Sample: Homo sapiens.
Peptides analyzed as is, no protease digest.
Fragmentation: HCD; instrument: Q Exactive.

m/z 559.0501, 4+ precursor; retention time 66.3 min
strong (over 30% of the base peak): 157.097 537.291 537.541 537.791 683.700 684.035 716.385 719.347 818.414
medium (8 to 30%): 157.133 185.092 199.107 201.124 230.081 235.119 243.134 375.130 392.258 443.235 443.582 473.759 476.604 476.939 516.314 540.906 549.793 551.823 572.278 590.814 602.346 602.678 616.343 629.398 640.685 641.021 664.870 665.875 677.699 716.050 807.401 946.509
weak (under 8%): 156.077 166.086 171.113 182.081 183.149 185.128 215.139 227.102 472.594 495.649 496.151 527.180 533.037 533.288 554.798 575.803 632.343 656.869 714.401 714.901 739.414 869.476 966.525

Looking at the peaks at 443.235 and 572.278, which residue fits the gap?
Gap 129.043: glutamate (E), residue mass 129.043.

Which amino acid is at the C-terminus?
P, proline.

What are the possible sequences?
SPEDLERLLPHKVFEGNRP
Confidence: 99%

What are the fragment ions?
y4 = 443.235, y5 = 572.278, y6 = 719.347, y7 = 818.414, y8 = 946.509, y8^2 = 473.759, y10^2 = 590.814, y15^3 = 602.346, y16^3 = 640.685, y17^3 = 683.700, y18^3 = 716.050, y18^4 = 537.291, b2 = 185.092, b10^2 = 575.803, b12^3 = 472.594, y9-H2O^2 = 533.288, a2 = 157.097, y18^4+i = 537.541, y18^4+2i = 537.791, y15^3+i = 602.678, y16^3+i = 641.021, y17^3+i = 684.035, y18^3+i = 716.385